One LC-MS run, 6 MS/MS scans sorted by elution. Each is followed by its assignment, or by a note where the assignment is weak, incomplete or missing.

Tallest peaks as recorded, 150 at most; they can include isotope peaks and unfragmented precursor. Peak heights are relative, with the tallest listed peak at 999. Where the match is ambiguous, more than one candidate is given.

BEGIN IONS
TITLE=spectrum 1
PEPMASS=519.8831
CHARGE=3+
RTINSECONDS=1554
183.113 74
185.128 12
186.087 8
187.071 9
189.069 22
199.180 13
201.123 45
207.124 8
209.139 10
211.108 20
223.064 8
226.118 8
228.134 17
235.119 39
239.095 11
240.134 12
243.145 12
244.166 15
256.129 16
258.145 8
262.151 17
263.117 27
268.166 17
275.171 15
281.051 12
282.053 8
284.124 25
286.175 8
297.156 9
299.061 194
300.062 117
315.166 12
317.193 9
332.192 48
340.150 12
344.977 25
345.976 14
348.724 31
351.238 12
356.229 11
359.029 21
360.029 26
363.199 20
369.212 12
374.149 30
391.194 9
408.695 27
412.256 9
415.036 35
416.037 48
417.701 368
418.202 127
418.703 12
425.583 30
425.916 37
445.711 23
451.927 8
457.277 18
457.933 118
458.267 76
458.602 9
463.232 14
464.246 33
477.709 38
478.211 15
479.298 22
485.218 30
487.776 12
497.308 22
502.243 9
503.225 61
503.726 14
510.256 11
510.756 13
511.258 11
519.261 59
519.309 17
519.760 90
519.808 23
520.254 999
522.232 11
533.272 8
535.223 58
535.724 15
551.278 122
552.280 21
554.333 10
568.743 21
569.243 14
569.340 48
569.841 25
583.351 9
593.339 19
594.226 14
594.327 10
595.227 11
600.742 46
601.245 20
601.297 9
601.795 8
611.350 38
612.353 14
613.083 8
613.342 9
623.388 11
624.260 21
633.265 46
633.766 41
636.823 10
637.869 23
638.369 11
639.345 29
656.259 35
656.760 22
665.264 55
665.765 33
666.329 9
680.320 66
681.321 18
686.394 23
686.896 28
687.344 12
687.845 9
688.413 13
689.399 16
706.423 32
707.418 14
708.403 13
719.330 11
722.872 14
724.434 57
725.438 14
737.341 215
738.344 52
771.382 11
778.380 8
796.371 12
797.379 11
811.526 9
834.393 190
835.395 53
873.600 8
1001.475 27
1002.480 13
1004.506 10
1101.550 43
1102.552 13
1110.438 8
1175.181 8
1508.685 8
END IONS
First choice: EVEMDM(ox)REMTDR
Chance of being right: 90%
Other possibilities: none close
Peak labels: y8-CH4SO++ at 503.225, y8++ at 535.223, y10++ at 665.264, y5-H2O at 633.265, y9++ at 600.742, a2 at 201.123, y7++ at 477.709, y10-H2O++ at 656.259, y10++ M+1 at 665.765, y7-CH4SO++ at 445.711, y10-H2O++ M+1 at 656.760, y9-CH4SO++ at 568.743, y9++ M+1 at 601.245, b2-H2O at 211.108, y7++ M+1 at 478.211, y8++ M+1 at 535.724, y9-CH4SO++ M+1 at 569.243, y8-CH4SO++ M+1 at 503.726, b3-H2O at 340.150, y4 at 522.232, y3 at 391.194
Probably co-isolated: INKTPGLPGESTTSR [z=3] - b2 at 228.134, y2 at 262.151, b3 at 356.229, y3 at 363.199, b4 at 457.277, y4 at 464.246, y5 at 551.278, b5 at 554.333, b6 at 611.350, y6 at 680.320, b7 at 724.434, y7 at 737.341, y8 at 834.393, y11 at 1101.550

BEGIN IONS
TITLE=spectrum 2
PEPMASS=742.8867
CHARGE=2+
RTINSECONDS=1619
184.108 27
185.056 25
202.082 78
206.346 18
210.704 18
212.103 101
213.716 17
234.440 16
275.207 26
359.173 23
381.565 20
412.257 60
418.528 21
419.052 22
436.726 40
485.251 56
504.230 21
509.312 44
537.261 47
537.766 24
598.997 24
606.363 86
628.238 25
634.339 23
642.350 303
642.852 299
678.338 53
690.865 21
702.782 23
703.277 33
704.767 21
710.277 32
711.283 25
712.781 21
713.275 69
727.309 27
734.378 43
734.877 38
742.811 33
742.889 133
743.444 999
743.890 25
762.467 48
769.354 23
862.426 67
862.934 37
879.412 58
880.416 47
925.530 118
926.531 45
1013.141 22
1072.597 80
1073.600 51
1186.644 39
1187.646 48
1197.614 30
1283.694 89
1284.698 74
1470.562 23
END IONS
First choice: SNPNFYRPPPPAK
Chance of being right: 99%
Other possibilities: none close
Peak labels: y11++ at 642.350, y11++ M+1 at 642.852, parent++ at 742.889, y8 at 925.530, int(NP) at 212.103, y11 at 1283.694, y6 at 606.363, y9 at 1072.597, b2 at 202.082, y11 M+1 at 1284.698, y4 at 412.257, b7 at 879.412, int(PNFYR) at 678.338, y9 M+1 at 1073.600, y7 at 762.467, y10 M+1 at 1187.646, b9++ at 537.261, b7 M+1 at 880.416, y8 M+1 at 926.531, y5 at 509.312, parent-NH3++ at 734.378, y10 at 1186.644, parent-NH3++ M+1 at 734.877, int(NP-CO) at 184.108, b2-NH3 at 185.056, b9++ M+1 at 537.766, int(PNF) at 359.173, y12-NH3++ at 690.865

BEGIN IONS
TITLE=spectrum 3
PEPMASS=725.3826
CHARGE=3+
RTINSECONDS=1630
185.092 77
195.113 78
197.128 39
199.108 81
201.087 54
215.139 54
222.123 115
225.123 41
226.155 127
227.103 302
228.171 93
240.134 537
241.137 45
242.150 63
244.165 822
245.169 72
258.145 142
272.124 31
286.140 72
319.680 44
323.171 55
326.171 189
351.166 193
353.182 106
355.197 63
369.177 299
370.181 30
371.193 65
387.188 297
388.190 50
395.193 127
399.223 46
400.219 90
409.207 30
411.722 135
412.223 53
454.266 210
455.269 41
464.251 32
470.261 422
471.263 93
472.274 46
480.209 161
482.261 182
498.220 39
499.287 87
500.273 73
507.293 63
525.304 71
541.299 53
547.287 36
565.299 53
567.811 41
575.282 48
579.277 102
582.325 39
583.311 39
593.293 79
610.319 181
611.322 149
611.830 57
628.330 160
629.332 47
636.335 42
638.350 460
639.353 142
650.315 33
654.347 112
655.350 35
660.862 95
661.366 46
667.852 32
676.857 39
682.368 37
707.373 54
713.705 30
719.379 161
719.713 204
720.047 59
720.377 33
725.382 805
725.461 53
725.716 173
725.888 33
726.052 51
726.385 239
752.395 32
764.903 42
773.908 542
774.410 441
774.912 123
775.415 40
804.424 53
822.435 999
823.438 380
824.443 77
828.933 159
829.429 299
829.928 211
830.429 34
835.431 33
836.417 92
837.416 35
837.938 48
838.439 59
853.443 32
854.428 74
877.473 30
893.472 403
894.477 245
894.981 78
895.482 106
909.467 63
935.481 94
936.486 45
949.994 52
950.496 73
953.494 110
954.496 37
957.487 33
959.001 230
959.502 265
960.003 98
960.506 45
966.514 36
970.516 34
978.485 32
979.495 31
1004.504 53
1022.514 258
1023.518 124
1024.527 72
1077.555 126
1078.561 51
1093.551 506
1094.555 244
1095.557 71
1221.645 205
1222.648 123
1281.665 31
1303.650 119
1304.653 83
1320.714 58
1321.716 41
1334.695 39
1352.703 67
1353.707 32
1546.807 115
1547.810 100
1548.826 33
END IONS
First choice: EKEIQPEVKAEAPSPAPEPK
Chance of being right: 99%
Other possibilities: none close
Peak labels: y8 at 822.435, y2 at 244.165, parent+++ at 725.382, y15++ at 773.908, b2-H2O at 240.134, y11 at 1093.551, y6 at 638.350, y15++ M+1 at 774.410, y4 at 470.261, y9 at 893.472, y8 M+1 at 823.438, int(PE) at 227.103, b3-H2O at 369.177, y16-NH3++ at 829.429, b3 at 387.188, y18++ M+1 at 959.502, y10 at 1022.514, y9 M+1 at 894.477, y11 M+1 at 1094.555, y18++ at 959.001, y16-NH3++ M+1 at 829.928, int(PEVK) at 454.266, y12 at 1221.645, parent-H2O+++ M+1 at 719.713, int(PEV) at 326.171, b4-H2O at 482.261, b5-H2O at 610.319, parent+++ M+1 at 725.716, parent-H2O+++ at 719.379, b5 at 628.330, y16-H2O++ at 828.933, b5-H2O M+1 at 611.322, b2 at 258.145, y6 M+1 at 639.353, y8++ at 411.722, y2-H2O at 226.155, int(PAPE) at 395.193, y10 M+1 at 1023.518, y12 M+1 at 1222.648, y15++ M+2 at 774.912, y15 at 1546.807, int(PEVKAE) at 654.347, b8 at 953.494, y9 M+2 at 895.482, int(APSP) at 353.182, int(PSPAPE) at 579.277, y15 M+1 at 1547.810, y18++ M+2 at 960.003, y13++ at 660.862, b8-H2O at 935.481, int(VK) at 228.171, y4 M+1 at 471.263, b7-H2O at 836.417, int(KAEA) at 400.219, int(KEIQ) at 499.287, int(PE-CO) at 199.108, b3-H2O++ at 185.092, y8 M+2 at 824.443, b7 at 854.428, b4 at 500.273, y18-NH3++ at 950.496, y2 M+1 at 245.169, y10 M+2 at 1024.527, int(PEVKA) at 525.304, y11 M+2 at 1095.557, b12 at 1352.703, int(EIQ) at 371.193, y3-H2O at 355.197, int(IQ) at 242.150, y16++ M+1 at 838.439, parent-H2O+++ M+2 at 720.047, y13 at 1320.714, b6-H2O at 707.373, int(AE) at 201.087, y5 at 541.299, y8-H2O at 804.424, y8++ M+1 at 412.223, y10-H2O at 1004.504, y18-H2O++ at 949.994, parent+++ M+2 at 726.052, b3 M+1 at 388.190, y16++ at 837.938, b5 M+1 at 629.332, y13++ M+1 at 661.366, a4 at 472.274, y18++ M+3 at 960.506, b8-H2O M+1 at 936.486, b2-H2O M+1 at 241.137, y6++ at 319.680, y15-H2O++ at 764.903, y13 M+1 at 1321.716, b10-H2O++ at 567.811, int(PEVK) M+1 at 455.269, y15++ M+3 at 775.415, b12++ at 676.857, b12-H2O at 1334.695, b8 M+1 at 954.496, y19+++ at 682.368, int(PEVKAE) M+1 at 655.350, b7-H2O M+1 at 837.416, y16-NH3++ M+2 at 830.429, parent-H2O+++ M+3 at 720.377, y15 M+2 at 1548.826, b12 M+1 at 1353.707, b12-H2O++ at 667.852, b11 at 1281.665, int(AEA) at 272.124, b3-H2O M+1 at 370.181

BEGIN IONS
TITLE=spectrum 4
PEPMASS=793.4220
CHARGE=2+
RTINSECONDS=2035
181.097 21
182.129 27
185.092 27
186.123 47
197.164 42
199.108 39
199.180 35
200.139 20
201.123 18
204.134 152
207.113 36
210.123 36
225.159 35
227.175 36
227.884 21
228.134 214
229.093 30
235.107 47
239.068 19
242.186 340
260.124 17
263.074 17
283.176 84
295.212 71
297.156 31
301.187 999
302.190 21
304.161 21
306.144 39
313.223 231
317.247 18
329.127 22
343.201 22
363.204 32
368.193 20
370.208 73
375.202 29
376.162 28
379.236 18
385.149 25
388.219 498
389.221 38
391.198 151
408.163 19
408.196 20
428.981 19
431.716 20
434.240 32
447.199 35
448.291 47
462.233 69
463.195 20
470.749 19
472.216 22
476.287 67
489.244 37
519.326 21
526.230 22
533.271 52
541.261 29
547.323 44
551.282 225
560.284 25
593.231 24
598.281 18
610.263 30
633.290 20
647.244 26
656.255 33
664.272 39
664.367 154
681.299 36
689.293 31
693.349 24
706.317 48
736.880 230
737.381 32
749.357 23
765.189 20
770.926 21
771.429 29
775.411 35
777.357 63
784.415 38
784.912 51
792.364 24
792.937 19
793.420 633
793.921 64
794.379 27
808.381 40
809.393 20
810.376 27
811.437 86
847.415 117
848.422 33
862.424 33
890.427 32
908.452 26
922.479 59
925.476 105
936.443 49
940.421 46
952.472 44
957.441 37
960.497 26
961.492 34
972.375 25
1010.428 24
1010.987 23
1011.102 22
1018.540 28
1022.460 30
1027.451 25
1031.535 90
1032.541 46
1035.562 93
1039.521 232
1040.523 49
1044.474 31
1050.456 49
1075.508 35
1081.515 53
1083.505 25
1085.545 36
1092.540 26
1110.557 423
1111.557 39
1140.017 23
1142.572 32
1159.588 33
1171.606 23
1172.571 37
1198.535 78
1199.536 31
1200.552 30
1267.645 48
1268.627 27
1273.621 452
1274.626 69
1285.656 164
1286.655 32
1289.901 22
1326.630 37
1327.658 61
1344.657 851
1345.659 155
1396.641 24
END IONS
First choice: AYANNFLYSPGKLK
Chance of being right: 90%
Other possibilities: none close
Peak labels: parent++ at 793.420, y7-NH3++ at 388.219, y2-H2O at 242.186, b11 at 1198.535, parent++ M+1 at 793.921, b7-NH3 at 777.357, parent-NH3++ at 784.912, b2 at 235.107, b8-NH3 at 940.421, b3 at 306.144, b6-NH3 at 664.272, parent-H2O++ at 784.415, b8 at 957.441, b12 at 1326.630, b6 at 681.299, a2 at 207.113, b11 M+1 at 1199.536, b9 at 1044.474, b9-NH3 at 1027.451

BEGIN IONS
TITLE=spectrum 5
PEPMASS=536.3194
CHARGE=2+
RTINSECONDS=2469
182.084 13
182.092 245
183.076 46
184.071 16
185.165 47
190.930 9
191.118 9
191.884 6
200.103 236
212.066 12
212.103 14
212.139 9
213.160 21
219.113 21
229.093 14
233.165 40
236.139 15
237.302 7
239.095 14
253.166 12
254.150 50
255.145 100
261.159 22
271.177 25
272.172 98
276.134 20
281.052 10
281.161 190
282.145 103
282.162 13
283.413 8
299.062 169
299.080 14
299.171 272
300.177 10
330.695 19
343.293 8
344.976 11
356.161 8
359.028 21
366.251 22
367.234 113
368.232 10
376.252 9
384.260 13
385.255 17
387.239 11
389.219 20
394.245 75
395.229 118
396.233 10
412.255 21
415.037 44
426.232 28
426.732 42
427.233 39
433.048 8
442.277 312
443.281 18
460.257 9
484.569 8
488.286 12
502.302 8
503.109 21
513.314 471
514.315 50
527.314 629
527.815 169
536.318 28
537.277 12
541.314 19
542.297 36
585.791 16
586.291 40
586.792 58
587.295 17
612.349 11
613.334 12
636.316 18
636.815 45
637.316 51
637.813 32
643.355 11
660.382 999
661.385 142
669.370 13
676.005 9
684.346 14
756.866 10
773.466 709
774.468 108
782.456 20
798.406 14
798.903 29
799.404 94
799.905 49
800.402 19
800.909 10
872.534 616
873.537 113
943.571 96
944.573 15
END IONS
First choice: QAVIFAGLPR
Chance of being right: 99%
Other possibilities: none close
Peak labels: y6 at 660.382, y7 at 773.466, parent-H2O++ at 527.314, y8 at 872.534, y5 at 513.314, y4 at 442.277, b3 at 299.171, b2-H2O at 182.092, b2 at 200.103, b3-H2O at 281.161, parent-H2O++ M+1 at 527.815, y6 M+1 at 661.385, b4-NH3 at 395.229, y8 M+1 at 873.537, y7 M+1 at 774.468, b3-NH3 at 282.145, y2-NH3 at 255.145, y2 at 272.172, y9 at 943.571, b4-H2O at 394.245, y5 M+1 at 514.315, int(VI-CO) at 185.165, b2-NH3 at 183.076, int(IF-CO) at 233.165, b5-NH3 at 542.297, parent++ at 536.318, a3 at 271.177, int(IF) at 261.159, int(VI) at 213.160, int(FA) at 219.113, b4 at 412.255, b8-H2O at 782.456, int(IFAG) at 389.219, int(FAG) at 276.134, b5-H2O at 541.314, y6++ at 330.695, y4 M+1 at 443.281, y3 at 385.255, y9 M+1 at 944.573, a4 at 384.260, b3-H2O M+1 at 282.162, b7-H2O at 669.370, b6-NH3 at 613.334, y6-NH3 at 643.355, b6-H2O at 612.349, y7++ at 387.239, y3-NH3 at 368.232, b4-NH3 M+1 at 396.233, b3 M+1 at 300.177, int(FA-CO) at 191.118

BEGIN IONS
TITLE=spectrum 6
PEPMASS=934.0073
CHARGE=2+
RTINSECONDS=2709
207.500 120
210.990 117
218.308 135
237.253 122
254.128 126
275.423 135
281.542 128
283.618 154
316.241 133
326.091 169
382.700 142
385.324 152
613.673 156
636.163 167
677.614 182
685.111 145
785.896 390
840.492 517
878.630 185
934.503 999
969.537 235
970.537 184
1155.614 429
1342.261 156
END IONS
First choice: LLANGDKWEPELAAAIR
Chance of being right: 60%
Other possibilities: none close
Peak labels: y8 at 840.492, y10 at 1155.614, y9 at 969.537, y9 M+1 at 970.537

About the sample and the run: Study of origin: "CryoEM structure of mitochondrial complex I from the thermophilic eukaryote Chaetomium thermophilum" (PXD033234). Source organism: Thermochaetoides thermophila. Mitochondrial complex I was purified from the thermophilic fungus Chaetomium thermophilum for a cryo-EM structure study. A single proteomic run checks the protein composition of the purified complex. Purified complex I reduced with TCEP, alkylated with IAA, digested on S-Trap, C18 desalted; nanoLC on 50 cm C18 column, 45 min gradient, Orbitrap Fusion Lumos data-dependent HCD. Sample details: material: purified mitochondrial complex I. The protein sample was treated with trypsin for digestion. Acquisition: HCD on Orbitrap Fusion Lumos.